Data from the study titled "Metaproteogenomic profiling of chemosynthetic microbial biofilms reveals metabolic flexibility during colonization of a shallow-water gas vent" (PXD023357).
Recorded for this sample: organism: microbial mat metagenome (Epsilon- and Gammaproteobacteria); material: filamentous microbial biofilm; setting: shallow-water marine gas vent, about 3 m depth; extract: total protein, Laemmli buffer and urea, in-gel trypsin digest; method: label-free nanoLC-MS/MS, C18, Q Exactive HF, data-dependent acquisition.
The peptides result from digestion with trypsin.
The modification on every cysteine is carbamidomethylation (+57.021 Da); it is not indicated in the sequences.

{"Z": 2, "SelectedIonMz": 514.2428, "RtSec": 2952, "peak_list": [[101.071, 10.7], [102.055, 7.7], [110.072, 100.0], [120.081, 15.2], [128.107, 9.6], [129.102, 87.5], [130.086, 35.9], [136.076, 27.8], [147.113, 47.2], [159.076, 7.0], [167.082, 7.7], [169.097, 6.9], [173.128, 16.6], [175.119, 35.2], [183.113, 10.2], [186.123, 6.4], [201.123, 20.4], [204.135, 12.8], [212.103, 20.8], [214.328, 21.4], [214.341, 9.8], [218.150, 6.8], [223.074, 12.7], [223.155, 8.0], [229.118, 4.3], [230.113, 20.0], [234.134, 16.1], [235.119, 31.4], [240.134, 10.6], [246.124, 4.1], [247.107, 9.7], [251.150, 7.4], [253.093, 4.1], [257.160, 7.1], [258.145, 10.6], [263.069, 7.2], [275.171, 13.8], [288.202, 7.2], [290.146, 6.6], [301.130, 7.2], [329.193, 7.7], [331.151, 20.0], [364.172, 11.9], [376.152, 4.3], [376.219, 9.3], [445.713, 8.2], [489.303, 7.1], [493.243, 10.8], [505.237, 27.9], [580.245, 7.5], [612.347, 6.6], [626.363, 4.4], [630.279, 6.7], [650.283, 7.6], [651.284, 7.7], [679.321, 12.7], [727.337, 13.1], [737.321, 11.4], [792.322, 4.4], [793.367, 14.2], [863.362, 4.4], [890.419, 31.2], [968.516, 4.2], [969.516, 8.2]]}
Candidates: {"HPNWSMGAK": "confident"}
PTMs: none | Formula: C45H66N14O12S | Share of listed intensity explained: 54% | Cleavages seen: 7 of 8 | Precursor neutral mass: 1026.471 Da
Annotated peaks:
  110.072 imm H
  129.102 y1-H2O
  130.086 y1-NH3
  147.113 y1
  201.123 y2-NH3
  212.103 internal PN
  218.150 y2
  235.119 b2
  257.160 y3-H2O
  258.145 y3-NH3
  275.171 y3
  301.130 internal NW
  331.151 b3-H2O
  445.713 y8^2
  493.243 y5
  505.237 p-H2O^2
  679.321 y6
  792.322 b7-H2O
  793.367 y7
  863.362 b8-H2O
  890.419 y8